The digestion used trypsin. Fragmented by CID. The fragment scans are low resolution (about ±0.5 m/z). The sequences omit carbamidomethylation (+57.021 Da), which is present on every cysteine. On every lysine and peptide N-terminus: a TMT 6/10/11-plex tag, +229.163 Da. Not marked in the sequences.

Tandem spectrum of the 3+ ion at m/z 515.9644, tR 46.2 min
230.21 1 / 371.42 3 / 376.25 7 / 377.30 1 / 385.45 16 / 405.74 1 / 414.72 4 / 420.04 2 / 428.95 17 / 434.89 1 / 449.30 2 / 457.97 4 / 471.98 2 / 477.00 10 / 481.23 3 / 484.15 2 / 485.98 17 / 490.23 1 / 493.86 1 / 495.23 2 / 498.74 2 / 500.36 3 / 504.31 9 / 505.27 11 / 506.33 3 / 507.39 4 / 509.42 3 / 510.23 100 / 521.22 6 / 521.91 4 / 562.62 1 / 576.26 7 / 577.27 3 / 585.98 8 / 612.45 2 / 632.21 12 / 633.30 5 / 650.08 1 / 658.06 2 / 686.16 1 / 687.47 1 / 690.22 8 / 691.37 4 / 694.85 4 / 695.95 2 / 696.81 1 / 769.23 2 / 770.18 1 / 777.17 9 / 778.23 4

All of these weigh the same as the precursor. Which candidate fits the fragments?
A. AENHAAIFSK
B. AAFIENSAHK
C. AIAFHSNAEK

Candidate C. Ion matches (b and y): 2 for A, 4 for B and 14 for C.

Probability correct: 99%
Annotation: 385.45 -> b5^2+; 428.95 -> b6^2+; 485.98 -> b7^2+; 505.27 -> y2; 506.33 -> y2 M+1; 510.23 -> precursor-H2O^3+; 521.22 -> b8^2+; 576.26 -> y3; 577.27 -> y3 M+1; 585.98 -> b9^2+; 632.21 -> b4; 633.30 -> b4 M+1; 690.22 -> y4; 691.37 -> y4 M+1; 769.23 -> b5; 770.18 -> b5 M+1; 777.17 -> y5; 778.23 -> y5 M+1